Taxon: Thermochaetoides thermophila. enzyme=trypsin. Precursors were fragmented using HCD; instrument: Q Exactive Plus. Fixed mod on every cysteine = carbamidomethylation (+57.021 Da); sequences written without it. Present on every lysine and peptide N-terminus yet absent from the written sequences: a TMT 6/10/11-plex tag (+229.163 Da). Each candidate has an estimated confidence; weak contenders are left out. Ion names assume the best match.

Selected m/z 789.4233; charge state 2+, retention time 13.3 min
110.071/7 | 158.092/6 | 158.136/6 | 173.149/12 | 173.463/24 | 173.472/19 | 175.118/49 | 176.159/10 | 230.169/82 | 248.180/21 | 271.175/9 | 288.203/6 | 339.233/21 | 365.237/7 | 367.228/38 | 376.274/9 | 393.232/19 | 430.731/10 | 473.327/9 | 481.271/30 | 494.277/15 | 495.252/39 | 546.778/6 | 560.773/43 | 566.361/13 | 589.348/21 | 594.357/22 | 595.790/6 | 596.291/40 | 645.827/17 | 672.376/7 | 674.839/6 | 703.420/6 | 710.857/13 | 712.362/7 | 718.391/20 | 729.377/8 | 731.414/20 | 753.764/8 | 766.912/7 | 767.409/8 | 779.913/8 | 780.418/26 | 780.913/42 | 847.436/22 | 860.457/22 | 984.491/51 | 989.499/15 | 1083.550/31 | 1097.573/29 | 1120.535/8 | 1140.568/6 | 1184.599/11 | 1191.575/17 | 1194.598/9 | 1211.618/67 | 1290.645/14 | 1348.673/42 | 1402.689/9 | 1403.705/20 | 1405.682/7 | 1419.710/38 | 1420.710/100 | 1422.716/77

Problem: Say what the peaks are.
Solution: 175.118 y1 +R | 288.203 y2 +L | 589.348 y5 +MAV | 718.391 y6 +E | 847.436 y7 +E | 984.491 y8 +H | 1097.573 y9 +L | 1211.618 y10 +N | 367.228 b1 +H | 481.271 b2 +N | 594.357 b3 +L | 731.414 b4 +H | 860.457 b5 +E | 430.731 b5²⁺ | 989.499 b6 +E | 495.252 b6²⁺ | 1120.535 b7 +M | 560.773 b7²⁺ | 1191.575 b8 +A | 596.291 b8²⁺ | 1290.645 b9 +V | 645.827 b9²⁺ | 158.092 y1-NH3 | 271.175 y2-NH3 | 1194.598 y10-NH3 | 339.233 a1 | 566.361 a3 | 703.420 a4 | 780.418 precursor-H2O²⁺ | 780.913 precursor-NH3²⁺ | 110.071 Imm-H | 230.169 cleaved tag

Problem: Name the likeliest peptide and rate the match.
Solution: HNLHEEMAVLR (confidence 0.99)